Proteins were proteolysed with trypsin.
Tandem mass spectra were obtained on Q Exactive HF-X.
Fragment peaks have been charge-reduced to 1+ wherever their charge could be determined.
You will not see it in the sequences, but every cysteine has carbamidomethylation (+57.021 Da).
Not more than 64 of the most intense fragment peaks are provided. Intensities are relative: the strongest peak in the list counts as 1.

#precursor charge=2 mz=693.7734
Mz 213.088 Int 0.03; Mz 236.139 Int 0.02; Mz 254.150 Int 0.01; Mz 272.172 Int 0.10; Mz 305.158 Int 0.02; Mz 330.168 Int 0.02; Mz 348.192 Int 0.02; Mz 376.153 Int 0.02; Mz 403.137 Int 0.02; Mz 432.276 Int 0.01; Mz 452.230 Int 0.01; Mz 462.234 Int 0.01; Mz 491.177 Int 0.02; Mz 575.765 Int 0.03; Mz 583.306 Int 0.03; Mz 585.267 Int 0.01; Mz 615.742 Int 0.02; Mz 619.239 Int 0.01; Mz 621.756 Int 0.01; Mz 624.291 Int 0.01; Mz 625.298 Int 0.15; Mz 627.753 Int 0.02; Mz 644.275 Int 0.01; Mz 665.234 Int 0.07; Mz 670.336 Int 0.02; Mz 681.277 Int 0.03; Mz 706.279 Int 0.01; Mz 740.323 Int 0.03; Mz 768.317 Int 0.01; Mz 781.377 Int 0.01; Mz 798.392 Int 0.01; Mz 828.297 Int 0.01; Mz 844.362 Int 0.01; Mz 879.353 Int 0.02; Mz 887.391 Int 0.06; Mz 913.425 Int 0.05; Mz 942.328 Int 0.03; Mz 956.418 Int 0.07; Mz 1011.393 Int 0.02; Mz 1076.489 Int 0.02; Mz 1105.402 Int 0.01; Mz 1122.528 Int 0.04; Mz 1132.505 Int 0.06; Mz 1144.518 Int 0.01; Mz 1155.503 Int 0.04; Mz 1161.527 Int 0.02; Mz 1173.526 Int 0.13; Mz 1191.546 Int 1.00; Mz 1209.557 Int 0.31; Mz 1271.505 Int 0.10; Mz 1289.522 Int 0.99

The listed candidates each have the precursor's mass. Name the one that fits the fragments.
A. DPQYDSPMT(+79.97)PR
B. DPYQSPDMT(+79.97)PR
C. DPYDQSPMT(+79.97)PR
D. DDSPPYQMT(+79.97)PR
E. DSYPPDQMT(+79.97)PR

Pick C, DPYDQSPMT(+79.97)PR. b and y ions matched: 7 for A, 5 for B, 10 for C, 2 for D and 2 for E.

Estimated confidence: probable, 95%
Assignments:
213.088 → b2
272.172 → y2
376.153 → b3
491.177 → b4
583.306 → y5-H3PO4
619.239 → b5
627.753 → y10-NH3 2+
670.336 → y6-H3PO4
681.277 → y5
706.279 → b6
768.317 → y6
798.392 → y7-H3PO4
879.353 → y7-NH3
913.425 → y8-H3PO4
1011.393 → y8
1076.489 → y9-H3PO4
1173.526 → y10-H3PO4
1271.505 → y10